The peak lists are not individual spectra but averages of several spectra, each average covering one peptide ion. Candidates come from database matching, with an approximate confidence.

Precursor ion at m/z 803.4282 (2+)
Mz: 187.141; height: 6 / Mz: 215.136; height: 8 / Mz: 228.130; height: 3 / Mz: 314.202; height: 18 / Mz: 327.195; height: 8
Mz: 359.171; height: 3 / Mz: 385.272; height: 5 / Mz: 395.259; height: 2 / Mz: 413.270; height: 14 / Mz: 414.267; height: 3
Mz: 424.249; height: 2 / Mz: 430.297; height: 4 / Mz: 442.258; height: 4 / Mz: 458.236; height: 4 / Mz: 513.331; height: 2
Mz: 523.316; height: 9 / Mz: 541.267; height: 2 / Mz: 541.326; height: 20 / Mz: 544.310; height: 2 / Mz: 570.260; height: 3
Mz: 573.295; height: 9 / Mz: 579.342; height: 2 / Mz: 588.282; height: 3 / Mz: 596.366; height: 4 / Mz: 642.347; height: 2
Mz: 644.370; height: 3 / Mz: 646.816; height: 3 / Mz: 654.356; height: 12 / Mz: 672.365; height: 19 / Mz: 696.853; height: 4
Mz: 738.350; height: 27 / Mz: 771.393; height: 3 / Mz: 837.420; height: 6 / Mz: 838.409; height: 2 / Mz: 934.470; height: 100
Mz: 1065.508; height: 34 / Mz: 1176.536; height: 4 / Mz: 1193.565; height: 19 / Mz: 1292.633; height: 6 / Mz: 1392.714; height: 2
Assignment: TIVVQMPVPAYTMR, almost certain
Mods: none; Calculated mass: 1604.8419 Da; Share of listed intensity explained: 89%; Bonds covered: 8 of 13; Residues whose order the peaks leave open: T1-I2, P9-A10, Y11-R14
Ions assigned: 934.470 = y8+, 1065.508 = y9+, 738.350 = y6+, 541.326 = b5+, 672.365 = b6+, 1193.565 = y10+, 314.202 = b3+, 413.270 = b4+, 654.356 = b6-H2O+, 523.316 = b5-H2O+, 327.195 = int(VVQ), 215.136 = b2+, 1292.633 = y11+, 187.141 = a2+, 837.420 = y7+, 385.272 = a4+, 458.236 = int(VVQM), 1176.536 = y10-NH3+, 644.370 = a6+, 359.171 = int(VQM), 646.816 = y11++, 570.260 = y4+, 588.282 = y10-H2O++, 228.130 = int(VQ), 414.267 = b4+ 13C, 838.409 = y7+ 13C, 513.331 = a5+, 395.259 = b4-H2O+

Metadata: The sample under study is from Zea mays. Fragmentation = CID.